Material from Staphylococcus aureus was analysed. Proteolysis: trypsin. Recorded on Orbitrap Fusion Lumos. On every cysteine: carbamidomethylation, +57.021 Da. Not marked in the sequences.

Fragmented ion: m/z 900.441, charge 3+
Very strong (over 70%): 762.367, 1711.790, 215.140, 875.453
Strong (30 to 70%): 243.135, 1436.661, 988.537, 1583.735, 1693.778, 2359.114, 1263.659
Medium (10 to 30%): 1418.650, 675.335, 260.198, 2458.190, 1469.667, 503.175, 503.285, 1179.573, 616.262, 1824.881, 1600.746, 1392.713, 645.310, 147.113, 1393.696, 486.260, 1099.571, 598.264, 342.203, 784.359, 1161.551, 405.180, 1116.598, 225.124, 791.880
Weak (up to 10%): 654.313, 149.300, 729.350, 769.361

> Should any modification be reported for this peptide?
No modification to report.

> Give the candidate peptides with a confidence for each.
1) EIVTSNHFNHQEFQIISGDQDIK: 99%

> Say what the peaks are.
y7 (762.367) | b14 (1711.790) | a2 (215.140) | y8 (875.453) | b2 (243.135) | b12 (1436.661) | y9 (988.537) | b13 (1583.735) | b14-H2O (1693.778) | y11 (1263.659) | b12-H2O (1418.650) | y6 (675.335) | y2 (260.198) | y4 (503.285) | b10 (1179.573) | b15 (1824.881) | y12 (1392.713) | b11-H2O++ (645.310) | y1 (147.113) | y4-NH3 (486.260) | y10-NH3 (1099.571) | b3 (342.203) | b10-H2O (1161.551) | int. QEF (405.180) | y10 (1116.598) | b2-H2O (225.124) | b11++ (654.313)

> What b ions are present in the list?
b2, b3, b10, b11, b12, b13, b14 and b15.

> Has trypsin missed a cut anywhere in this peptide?
Zero.